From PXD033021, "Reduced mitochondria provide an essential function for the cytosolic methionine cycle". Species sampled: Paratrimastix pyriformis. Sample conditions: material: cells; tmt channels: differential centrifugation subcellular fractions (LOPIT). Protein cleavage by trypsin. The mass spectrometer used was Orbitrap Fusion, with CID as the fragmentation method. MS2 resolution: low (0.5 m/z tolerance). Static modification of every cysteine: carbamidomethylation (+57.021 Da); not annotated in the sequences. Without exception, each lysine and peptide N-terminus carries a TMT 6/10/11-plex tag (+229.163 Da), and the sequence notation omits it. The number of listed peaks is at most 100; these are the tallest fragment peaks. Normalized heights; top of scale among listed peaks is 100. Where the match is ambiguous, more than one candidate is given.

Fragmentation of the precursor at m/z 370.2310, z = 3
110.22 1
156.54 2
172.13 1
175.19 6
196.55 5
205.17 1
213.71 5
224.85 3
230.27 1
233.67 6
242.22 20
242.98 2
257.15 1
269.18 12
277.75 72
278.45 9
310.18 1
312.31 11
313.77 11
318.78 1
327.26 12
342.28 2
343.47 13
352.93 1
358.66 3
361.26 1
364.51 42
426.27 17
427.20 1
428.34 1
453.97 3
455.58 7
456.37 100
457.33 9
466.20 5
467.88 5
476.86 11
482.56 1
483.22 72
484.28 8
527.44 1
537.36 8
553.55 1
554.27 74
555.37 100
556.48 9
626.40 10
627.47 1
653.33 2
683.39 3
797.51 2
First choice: LLVAGNHR - very strong, 99%
Modifications: only the fixed ones
Theoretical neutral mass: 1107.6716 Da
Intensity explained: 89%
From protein: Uncharacterized protein (PAPYR_3497, A0ABQ8UMQ0)
Precursor neutral mass: 1107.671 Da
Matched peaks: 175.19 y1; 312.31 y2; 156.54 y2++; 426.27 y3; 213.71 y3++; 483.22 y4; 242.22 y4++; 554.27 y5; 277.75 y5++; 653.33 y6; 327.26 y6++; 456.37 b2; 555.37 b3; 278.45 b3++; 626.40 b4; 313.77 b4++; 683.39 b5; 342.28 b5++; 797.51 b6; 467.88 b7++; 466.20 y4-NH3; 537.36 b3-H2O or y5-NH3; 364.51 precursor-H2O+++; 427.20 y3 isotope; 457.33 b2 isotope; 484.28 y4 isotope; 556.48 b3 isotope; 627.47 b4 isotope